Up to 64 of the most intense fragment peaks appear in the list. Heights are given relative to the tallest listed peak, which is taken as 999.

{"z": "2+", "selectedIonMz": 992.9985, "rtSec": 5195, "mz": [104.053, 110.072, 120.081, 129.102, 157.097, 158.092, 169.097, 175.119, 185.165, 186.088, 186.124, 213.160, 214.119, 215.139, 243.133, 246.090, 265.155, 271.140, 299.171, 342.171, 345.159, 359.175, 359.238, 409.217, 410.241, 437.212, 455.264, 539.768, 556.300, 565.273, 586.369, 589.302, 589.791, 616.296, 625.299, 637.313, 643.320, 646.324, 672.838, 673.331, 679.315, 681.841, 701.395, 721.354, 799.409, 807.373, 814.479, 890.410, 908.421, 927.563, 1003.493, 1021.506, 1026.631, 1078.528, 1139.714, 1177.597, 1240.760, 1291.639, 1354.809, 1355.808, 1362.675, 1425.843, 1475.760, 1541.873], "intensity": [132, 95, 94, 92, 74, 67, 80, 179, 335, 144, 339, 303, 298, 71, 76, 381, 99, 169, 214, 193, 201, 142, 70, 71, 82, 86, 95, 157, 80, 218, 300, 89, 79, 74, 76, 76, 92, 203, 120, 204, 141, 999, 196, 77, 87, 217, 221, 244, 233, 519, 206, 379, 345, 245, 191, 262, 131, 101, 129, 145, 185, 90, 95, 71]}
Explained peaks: 265.155 y2 +VF, 437.212 b4, 565.273 b5 +Q, 679.315 b6 +N, 807.373 b7 +Q, 908.421 b8 +T, 1021.506 b9 +I, 1078.528 b10 +G, 539.768 b10++, 1177.597 b11 +V, 589.302 b11++, 1291.639 b12 +N, 646.324 b12++, 1362.675 b13 +A, 681.841 b13++, 1475.760 b14 +L, 890.410 b8-H2O, 1003.493 b9-H2O, 637.313 b12-H2O++, 672.838 b13-H2O++, 673.331 b13-NH3++, 409.217 a4, 129.102 internal GV-CO, 157.097 internal GV, 158.092 internal NA-CO, 186.088 internal NA, 186.124 internal VN-CO, 214.119 internal VN, 215.139 internal TI, 246.090 internal MN, 271.140 internal GVN, 299.171 internal NAL, 345.159 internal MNV, 359.175 internal LMN, 104.053 imm(M), 110.072 imm(H), 120.081 imm(F)
Shortlist:
#1 LADHQNQTIGVNALMNVF (0.99)
Mods: none
Elemental formula: C86H137N25O27S
Calculated mass: 1983.9836 Da
Precursor error: -0.6 ppm
Matched intensity: 62%
Backbone bonds with an ion: 12 of 17
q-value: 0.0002
Protein's organism: Drosophila melanogaster
Precursor neutral mass: 1983.982 Da
Specificity: one end was not made by the enzyme
Residues whose order the peaks leave open: L1-H4, M15-N16, V17-F18

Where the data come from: Sample source (organism): Drosophila melanogaster. Protease: trypsin. Mass spectrometer Q Exactive, fragmentation HCD.